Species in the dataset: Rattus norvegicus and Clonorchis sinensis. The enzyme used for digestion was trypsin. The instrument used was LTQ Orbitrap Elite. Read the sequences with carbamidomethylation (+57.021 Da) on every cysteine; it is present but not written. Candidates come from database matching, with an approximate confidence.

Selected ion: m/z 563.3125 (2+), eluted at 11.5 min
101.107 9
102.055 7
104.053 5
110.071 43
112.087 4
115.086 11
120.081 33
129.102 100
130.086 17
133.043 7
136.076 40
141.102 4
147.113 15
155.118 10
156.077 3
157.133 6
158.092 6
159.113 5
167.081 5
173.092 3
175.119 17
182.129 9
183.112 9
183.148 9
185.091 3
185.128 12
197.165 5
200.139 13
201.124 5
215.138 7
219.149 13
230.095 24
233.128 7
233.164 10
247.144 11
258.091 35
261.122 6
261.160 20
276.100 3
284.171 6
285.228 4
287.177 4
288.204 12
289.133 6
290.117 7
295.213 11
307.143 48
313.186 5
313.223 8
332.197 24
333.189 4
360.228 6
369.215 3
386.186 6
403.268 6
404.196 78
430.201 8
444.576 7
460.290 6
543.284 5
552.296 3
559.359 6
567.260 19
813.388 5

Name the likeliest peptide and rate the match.
KAIFVYPCK
How sure: secure, 99%

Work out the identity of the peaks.
y1-H2O: 129.10
y3: 404.20
y2: 307.14
imm(Y): 136.08
imm(F): 120.08
AIF internal: 332.20
y4: 567.26
y1-NH3: 130.09
y1: 147.11
b2: 200.14
b3-H2O: 295.21
b2-H2O: 182.13
b2-NH3: 183.11
a1: 101.11
b3: 313.22
imm(C(cam)): 133.04
y2-NH3: 290.12
y2-H2O: 289.13
IFV internal: 360.23
b4: 460.29
b5: 559.36
y3-H2O: 386.19
y6: 813.39
a3: 285.23

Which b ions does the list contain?
b2, b3, b4 and b5.